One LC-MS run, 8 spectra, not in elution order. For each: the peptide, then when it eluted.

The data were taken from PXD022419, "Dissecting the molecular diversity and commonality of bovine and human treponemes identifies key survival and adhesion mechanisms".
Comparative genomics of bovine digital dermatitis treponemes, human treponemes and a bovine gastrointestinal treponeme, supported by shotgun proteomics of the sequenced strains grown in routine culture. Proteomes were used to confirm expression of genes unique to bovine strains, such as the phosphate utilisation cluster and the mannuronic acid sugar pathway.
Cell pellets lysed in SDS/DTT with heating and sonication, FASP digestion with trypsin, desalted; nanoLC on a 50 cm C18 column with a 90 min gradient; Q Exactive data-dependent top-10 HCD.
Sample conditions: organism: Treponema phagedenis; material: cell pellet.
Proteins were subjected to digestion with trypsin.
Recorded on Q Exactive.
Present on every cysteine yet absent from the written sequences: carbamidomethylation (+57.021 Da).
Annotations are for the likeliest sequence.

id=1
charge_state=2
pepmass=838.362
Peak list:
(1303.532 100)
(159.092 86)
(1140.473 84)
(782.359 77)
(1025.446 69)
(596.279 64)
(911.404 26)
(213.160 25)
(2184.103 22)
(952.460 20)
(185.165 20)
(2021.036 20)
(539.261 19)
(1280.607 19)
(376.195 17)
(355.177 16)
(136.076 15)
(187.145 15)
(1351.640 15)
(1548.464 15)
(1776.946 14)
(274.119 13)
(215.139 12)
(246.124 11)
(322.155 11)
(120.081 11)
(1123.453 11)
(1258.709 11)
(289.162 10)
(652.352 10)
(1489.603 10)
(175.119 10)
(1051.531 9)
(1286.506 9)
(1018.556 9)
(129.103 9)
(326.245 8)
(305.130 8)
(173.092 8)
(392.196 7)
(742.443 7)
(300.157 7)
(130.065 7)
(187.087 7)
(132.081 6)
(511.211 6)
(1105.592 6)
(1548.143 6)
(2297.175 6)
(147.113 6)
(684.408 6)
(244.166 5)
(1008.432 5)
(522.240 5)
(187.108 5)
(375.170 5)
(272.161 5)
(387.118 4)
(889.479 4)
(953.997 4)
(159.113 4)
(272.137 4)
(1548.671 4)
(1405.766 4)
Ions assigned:
| m/z | ion |
|---|---|
| 136.076 | imm(Y) |
| 159.092 | imm(W) |
| 159.113 | a2 |
| 175.119 | y1 |
| 187.108 | b2 |
| 246.124 | internal-SW-CO |
| 272.137 | y2-NH3 |
| 274.119 | internal-SW |
| 289.162 | y2 |
| 355.177 | b3-H2O |
| 376.195 | y3 |
| 539.261 | y4 |
| 596.279 | y5 |
| 782.359 | y6 |
| 911.404 | y7 |
| 1025.446 | y8 |
| 1123.453 | y9-NH3 |
| 1140.473 | y9 |
| 1286.506 | y10-NH3 |
| 1303.532 | y10 |
| 1489.603 | y11 |
Sequence: VSWYDNEWGYSNR - 99%
RT: 56.9 min

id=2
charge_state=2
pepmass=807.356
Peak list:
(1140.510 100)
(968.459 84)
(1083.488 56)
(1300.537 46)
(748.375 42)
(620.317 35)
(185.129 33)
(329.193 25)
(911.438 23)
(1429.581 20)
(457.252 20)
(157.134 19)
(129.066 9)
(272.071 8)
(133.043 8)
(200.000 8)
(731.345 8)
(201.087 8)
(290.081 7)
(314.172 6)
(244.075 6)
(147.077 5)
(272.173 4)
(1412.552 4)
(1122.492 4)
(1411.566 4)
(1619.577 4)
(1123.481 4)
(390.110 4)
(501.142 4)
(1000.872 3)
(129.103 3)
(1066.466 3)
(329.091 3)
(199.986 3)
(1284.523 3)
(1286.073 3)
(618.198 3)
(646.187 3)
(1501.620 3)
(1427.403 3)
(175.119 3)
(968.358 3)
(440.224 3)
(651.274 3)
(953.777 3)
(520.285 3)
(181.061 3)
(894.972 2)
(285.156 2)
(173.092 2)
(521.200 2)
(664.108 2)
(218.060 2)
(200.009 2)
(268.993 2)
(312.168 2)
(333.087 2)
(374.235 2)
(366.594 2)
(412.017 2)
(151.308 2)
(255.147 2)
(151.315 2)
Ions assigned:
| m/z | ion |
|---|---|
| 133.043 | imm(C(cam)) |
| 157.134 | a2 |
| 173.092 | internal-AE-CO |
| 175.119 | y1 |
| 185.129 | b2 |
| 201.087 | internal-AE |
| 218.060 | internal-CG |
| 255.147 | y2-NH3 |
| 272.071 | internal-EC-H2O |
| 272.173 | y2 |
| 290.081 | internal-EC |
| 312.168 | y3-NH3 |
| 314.172 | b3 |
| 329.193 | y3 |
| 333.087 | internal-CGN[+0.9840] |
| 390.110 | internal-CGN[+0.9840]G |
| 440.224 | y4-NH3 |
| 457.252 | y4 |
| 620.317 | y5 |
| 731.345 | y6-NH3 |
| 748.375 | y6 |
| 911.438 | y7 |
| 968.459 | y8 |
| 1066.466 | y9-NH3 |
| 1083.488 | y9 |
| 1123.481 | y10-NH3 |
| 1140.510 | y10 |
| 1300.537 | y11 |
| 1411.566 | y12-H2O |
| 1412.552 | y12-NH3 |
| 1429.581 | y12 |
Sequence: IAECGN[+0.9840]GYQYQGPR - 99%
RT: 36.4 min

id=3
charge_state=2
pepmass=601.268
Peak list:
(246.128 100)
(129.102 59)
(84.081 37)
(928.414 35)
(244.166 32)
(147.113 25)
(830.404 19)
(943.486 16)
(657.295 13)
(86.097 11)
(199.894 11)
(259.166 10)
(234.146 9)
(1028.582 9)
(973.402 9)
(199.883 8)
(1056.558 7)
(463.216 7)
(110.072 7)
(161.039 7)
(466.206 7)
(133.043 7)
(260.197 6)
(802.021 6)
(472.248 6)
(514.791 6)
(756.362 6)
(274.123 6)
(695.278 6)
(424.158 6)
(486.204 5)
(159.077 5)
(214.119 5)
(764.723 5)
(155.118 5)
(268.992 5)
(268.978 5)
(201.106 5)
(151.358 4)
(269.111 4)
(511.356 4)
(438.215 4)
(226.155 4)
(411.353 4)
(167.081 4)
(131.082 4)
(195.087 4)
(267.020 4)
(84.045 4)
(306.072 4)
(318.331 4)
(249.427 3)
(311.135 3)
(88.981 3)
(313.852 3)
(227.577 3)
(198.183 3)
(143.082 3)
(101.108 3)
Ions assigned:
| m/z | ion |
|---|---|
| 84.081 | imm(K-NH3) |
| 86.097 | imm(L/I) |
| 101.108 | imm(K) |
| 110.072 | imm(H) |
| 129.102 | y1-H2O |
| 133.043 | a1 |
| 147.113 | y1 |
| 234.146 | y2 |
| 246.128 | a2 |
| 274.123 | b2 |
| 424.158 | internal-GHND |
| 463.216 | y4 |
| 657.295 | y6 |
| 756.362 | y7 |
| 928.414 | y9 |
Sequence: CIGDVGHNDSK - 99%
RT: 17.5 min

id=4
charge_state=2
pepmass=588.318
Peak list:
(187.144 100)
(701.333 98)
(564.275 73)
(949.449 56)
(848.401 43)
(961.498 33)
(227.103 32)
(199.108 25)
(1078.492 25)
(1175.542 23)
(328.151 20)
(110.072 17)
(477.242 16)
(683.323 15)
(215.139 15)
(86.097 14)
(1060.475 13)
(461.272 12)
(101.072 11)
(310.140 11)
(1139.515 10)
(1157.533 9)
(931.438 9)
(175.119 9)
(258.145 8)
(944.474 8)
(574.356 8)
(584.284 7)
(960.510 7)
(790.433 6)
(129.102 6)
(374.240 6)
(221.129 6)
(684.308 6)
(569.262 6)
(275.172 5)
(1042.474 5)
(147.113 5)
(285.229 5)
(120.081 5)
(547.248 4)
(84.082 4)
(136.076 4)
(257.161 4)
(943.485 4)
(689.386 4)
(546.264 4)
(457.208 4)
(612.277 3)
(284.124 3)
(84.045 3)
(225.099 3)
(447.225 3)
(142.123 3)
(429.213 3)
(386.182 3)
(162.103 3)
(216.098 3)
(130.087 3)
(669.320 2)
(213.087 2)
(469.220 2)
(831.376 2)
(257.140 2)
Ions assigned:
| m/z | ion |
|---|---|
| 84.045 | imm(Q-NH3) |
| 84.082 | imm(K-NH3) |
| 86.097 | imm(L/I) |
| 101.072 | imm(Q) |
| 129.102 | y1-H2O |
| 130.087 | y1-NH3 |
| 147.113 | y1 |
| 187.144 | a2 |
| 215.139 | b2 |
| 257.161 | y2-H2O |
| 258.145 | y2-NH3 |
| 275.172 | y2 |
| 374.240 | y3 |
| 461.272 | y4 |
| 574.356 | y5 |
| 689.386 | y6 |
| 790.433 | y7 |
| 943.485 | y9-H2O |
| 944.474 | y9-NH3 |
| 961.498 | y9 |
Sequence: TLGNTN[+0.9840]LSVQK - 99%
RT: 33.1 min

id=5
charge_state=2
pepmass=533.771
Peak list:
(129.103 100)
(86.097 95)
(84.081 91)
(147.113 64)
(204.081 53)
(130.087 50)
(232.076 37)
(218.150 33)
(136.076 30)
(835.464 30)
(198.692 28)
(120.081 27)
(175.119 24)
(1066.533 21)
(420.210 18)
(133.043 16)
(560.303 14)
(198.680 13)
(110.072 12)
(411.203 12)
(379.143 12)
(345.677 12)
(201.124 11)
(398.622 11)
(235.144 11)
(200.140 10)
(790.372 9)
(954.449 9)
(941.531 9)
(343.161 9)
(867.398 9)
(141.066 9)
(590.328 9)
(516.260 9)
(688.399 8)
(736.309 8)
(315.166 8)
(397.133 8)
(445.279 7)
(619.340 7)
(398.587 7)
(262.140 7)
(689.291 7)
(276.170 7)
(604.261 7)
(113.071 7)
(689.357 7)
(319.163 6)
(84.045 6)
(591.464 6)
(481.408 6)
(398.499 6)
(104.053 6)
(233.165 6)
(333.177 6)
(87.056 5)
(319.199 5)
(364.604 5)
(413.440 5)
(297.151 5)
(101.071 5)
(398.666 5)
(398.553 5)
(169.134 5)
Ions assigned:
| m/z | ion |
|---|---|
| 84.081 | imm(K-NH3) |
| 86.097 | imm(L/I) |
| 87.056 | imm(N) |
| 120.081 | imm(F) |
| 129.103 | y1-H2O |
| 130.087 | y1-NH3 |
| 133.043 | a1 |
| 147.113 | y1 |
| 200.140 | y2-H2O |
| 201.124 | y2-NH3 |
| 204.081 | a2 |
| 218.150 | y2 |
| 232.076 | b2 |
| 276.170 | internal-FK |
| 343.161 | internal-DNL |
| 379.143 | b3 |
| 445.279 | y4 |
| 560.303 | y5 |
| 604.261 | b5-H2O |
| 688.399 | y6 |
| 736.309 | b6 |
| 835.464 | y7 |
| 1066.533 | precursor |
Sequence: CAFKDNLAK - 99%
RT: 24.3 min

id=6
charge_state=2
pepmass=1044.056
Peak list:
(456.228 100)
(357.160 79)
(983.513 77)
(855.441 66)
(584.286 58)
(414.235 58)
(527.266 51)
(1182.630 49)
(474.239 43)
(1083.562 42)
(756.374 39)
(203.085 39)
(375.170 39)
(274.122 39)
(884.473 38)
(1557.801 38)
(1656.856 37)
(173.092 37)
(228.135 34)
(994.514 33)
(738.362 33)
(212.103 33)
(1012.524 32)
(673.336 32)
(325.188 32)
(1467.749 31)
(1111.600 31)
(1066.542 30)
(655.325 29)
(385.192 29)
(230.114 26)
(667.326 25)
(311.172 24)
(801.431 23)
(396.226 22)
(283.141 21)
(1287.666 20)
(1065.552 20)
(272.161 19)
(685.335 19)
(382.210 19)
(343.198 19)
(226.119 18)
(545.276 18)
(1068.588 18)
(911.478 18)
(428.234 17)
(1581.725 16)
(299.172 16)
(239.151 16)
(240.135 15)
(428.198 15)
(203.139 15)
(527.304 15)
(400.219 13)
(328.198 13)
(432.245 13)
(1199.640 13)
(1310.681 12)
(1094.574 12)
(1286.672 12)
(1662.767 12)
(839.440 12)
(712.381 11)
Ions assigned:
| m/z | ion |
|---|---|
| 203.085 | b2 |
| 203.139 | y2 |
| 272.161 | internal-ATV |
| 274.122 | b3 |
| 299.172 | internal-VAQ |
| 328.198 | internal-AQK |
| 343.198 | internal-AATV |
| 357.160 | b4-H2O |
| 375.170 | b4 |
| 400.219 | internal-TVAQ |
| 414.235 | y4-H2O |
| 432.245 | y4 |
| 456.228 | b5-H2O |
| 474.239 | b5 |
| 527.266 | b6-H2O |
| 545.276 | b6 |
| 584.286 | internal-PGLMGQ |
| 655.325 | b7-H2O |
| 673.336 | b7 |
| 801.431 | b8 |
| 1068.588 | b11 |
| 1199.640 | b12 |
| 1286.672 | y13 |
| 1467.749 | b15-H2O |
Sequence: MAATVAQKPGLMGQTAVQTAI - 99%
RT: 51.7 min

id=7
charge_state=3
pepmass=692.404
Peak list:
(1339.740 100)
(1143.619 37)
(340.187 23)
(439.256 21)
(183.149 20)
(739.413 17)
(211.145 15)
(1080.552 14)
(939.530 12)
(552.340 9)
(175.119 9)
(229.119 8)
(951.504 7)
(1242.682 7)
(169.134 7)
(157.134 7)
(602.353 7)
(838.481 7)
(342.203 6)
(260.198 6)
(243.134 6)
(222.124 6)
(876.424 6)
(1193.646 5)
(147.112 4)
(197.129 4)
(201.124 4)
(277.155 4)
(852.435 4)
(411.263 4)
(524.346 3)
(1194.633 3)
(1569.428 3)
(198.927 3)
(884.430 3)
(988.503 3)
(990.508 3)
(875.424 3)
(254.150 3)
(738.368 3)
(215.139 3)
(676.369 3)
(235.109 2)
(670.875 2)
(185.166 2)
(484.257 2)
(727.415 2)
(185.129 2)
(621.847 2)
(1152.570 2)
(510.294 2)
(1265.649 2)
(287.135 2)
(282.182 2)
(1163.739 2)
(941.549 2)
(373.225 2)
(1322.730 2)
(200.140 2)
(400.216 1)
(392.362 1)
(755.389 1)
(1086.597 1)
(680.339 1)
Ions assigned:
| m/z | ion |
|---|---|
| 147.112 | y1 |
| 157.134 | a2 |
| 169.134 | internal-PV-CO |
| 183.149 | internal-LP-CO |
| 185.129 | b2 |
| 197.129 | internal-PV |
| 201.124 | internal-TV |
| 211.145 | internal-LP |
| 215.139 | internal-LE-CO |
| 229.119 | internal-EV |
| 243.134 | internal-LE |
| 254.150 | internal-PVG |
| 260.198 | y2 |
| 282.182 | b3 |
| 340.187 | internal-PLE |
| 342.203 | internal-LEV |
| 439.256 | internal-PLEV |
| 552.340 | internal-PLEVI |
| 602.353 | y5 |
| 621.847 | y11++ |
| 739.413 | y6 |
| 838.481 | y7 |
| 939.530 | y8 |
| 1086.597 | y9 |
| 1143.619 | y10 |
| 1242.682 | y11 |
| 1339.740 | y12 |
Sequence: ALPLEVIPVGFTVHNVELK - 99%
RT: 68.3 min

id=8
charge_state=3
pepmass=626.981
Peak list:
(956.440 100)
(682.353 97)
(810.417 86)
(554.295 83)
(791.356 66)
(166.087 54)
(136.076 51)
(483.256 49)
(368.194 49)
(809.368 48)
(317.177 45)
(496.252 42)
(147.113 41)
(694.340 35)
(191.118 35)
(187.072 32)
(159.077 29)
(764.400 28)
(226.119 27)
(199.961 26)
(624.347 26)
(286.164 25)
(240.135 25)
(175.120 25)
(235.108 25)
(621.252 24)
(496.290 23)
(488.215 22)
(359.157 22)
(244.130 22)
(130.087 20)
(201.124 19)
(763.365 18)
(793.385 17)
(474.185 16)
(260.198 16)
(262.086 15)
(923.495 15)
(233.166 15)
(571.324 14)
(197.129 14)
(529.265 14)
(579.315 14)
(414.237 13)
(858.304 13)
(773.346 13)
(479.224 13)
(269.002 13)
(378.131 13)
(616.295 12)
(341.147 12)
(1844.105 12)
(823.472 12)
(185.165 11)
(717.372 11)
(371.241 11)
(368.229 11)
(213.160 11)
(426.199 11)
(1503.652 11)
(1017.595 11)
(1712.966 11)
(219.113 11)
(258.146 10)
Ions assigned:
| m/z | ion |
|---|---|
| 159.077 | a2 |
| 166.087 | y1 |
| 187.072 | b2 |
| 240.135 | internal-PAA |
| 244.130 | internal-DK |
| 359.157 | internal-DDK |
| 368.194 | internal-PAAQ |
| 368.229 | internal-AKPA |
| 378.131 | internal-FDD |
| 414.237 | internal-KDGL |
| 474.185 | internal-DDKD |
| 483.256 | b5 |
| 496.252 | internal-PAAQQ |
| 554.295 | b6 |
| 579.315 | y5 |
| 682.353 | b7 |
| 694.340 | y6 |
| 763.365 | b14-H2O++ |
| 791.356 | y7-H2O |
| 793.385 | b8-NH3 |
| 809.368 | y7 |
| 810.417 | b8 |
| 923.495 | b9 |
| 956.440 | y8 |
Sequence: N[+0.9840]AKPAAQQIFDDKDGLF - 98%
RT: 59.5 min